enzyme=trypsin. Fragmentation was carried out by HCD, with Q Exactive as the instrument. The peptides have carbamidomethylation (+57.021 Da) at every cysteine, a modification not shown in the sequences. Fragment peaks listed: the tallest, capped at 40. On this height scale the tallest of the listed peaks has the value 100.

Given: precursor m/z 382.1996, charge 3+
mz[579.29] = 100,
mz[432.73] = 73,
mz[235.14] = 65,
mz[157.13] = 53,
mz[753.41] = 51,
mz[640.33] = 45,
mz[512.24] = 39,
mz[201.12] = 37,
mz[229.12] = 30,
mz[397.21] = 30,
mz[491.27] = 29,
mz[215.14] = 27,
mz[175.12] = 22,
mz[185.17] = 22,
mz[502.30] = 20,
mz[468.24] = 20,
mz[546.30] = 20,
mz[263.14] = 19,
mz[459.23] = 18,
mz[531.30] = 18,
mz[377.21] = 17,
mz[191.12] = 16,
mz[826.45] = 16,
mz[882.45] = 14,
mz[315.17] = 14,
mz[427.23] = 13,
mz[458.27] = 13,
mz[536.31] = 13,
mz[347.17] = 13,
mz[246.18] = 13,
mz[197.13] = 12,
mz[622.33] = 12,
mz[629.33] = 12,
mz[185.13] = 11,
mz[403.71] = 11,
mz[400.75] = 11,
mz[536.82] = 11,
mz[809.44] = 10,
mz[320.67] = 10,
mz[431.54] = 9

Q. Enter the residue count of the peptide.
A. It contains 9 residues.

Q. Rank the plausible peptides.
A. YVELKDSYK (near certain)

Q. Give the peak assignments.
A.
432.73: y7-18^2
235.14: a2
753.41: y6
640.33: y5
512.24: y4
201.12: internal-VE-28
229.12: internal-VE
397.21: y3
491.27: y8^2
263.14: b2
377.21: y6^2
882.45: y7
622.33: y5-18
320.67: y5^2

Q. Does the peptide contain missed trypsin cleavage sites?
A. Yes, 1: after K5.